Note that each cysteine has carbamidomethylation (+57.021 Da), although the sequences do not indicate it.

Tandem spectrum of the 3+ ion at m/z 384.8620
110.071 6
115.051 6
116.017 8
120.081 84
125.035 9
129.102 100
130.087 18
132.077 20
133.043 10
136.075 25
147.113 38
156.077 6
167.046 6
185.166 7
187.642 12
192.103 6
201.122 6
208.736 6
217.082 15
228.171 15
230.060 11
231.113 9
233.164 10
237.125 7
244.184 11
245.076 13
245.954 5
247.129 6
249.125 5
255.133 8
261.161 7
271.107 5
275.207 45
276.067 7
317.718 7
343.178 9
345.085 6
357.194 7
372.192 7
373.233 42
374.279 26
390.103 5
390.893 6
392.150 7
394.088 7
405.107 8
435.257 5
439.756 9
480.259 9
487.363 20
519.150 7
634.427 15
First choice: NCDEFLVKK
Match confidence: 99%
PTMs: only the fixed ones | Formula: C50H81N13O16S | Theoretical neutral mass: 1151.5645 Da | Mass error: -0.3 ppm | Explained intensity: 69% | Bonds covered: 7 of 8 | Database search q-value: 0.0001 | From protein: Cytoplasmic aconitate hydratase (ACO1, P21399) | Protein's organism: Homo sapiens | Observed mass: 1151.564 Da
Labelled peaks: 120.081 immonium F | 129.102 y1-H2O | 130.087 y1-NH3 | 133.043 immonium C(cam) | 147.113 y1 | 187.642 y3(2+) | 217.082 int DE-CO | 228.171 int VK | 233.164 int FL-CO | 244.184 y4(2+) | 245.076 int DE | 261.161 int FL | 275.207 y2 | 276.067 int CD | 317.718 y5(2+) | 373.233 y6-H2O(2+) | 374.279 y3 | 390.103 b3 | 405.107 int CDE | 439.756 y7(2+) | 487.363 y4 | 519.150 b4 | 634.427 y5

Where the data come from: Sample species: Homo sapiens. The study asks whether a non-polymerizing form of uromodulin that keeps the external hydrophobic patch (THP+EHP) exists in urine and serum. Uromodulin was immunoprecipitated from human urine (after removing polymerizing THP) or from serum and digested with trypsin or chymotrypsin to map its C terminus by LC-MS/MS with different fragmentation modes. The sample: material: urine; method: Orbitrap Exploris 480, FAIMS 3 compensation voltages, 180 min gradient. enzyme=trypsin. Fragmentation | HCD.